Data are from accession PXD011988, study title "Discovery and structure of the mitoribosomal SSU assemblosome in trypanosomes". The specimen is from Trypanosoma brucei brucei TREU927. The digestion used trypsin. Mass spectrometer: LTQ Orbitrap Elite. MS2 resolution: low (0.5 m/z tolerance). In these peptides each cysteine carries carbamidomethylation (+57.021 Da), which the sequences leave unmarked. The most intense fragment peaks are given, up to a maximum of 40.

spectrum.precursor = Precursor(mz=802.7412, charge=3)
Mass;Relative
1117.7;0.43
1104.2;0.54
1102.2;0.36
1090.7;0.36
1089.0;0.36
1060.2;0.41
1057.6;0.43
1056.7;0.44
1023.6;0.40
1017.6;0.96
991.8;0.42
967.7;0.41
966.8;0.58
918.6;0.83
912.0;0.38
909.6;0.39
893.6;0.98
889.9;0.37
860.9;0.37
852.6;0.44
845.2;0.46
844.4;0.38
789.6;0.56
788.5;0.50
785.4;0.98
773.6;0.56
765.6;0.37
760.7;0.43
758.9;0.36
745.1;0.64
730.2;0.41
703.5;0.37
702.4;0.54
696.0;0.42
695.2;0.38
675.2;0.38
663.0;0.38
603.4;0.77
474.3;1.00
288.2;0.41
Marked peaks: 288.2 = y2, 474.3 = y4, 603.4 = y5, 702.4 = y6, 730.2 = y13++, 745.1 = b14++, 765.6 = y14++, 789.6 = y7, 889.9 = y16++, 918.6 = y8, 1017.6 = y9, 1060.2 = b20++
Assignment: AVVEETTFALDNVVESVEGELR
Estimated probability: 0.90
Error: +2.3 ppm
Intensity explained: 36%
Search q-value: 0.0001
Protein match: Pentacotripeptide-repeat region of PRORP domain-containing protein (Tb10.389.0260, Q388S7)
Residues: 315-336
Protein's organism: Trypanosoma brucei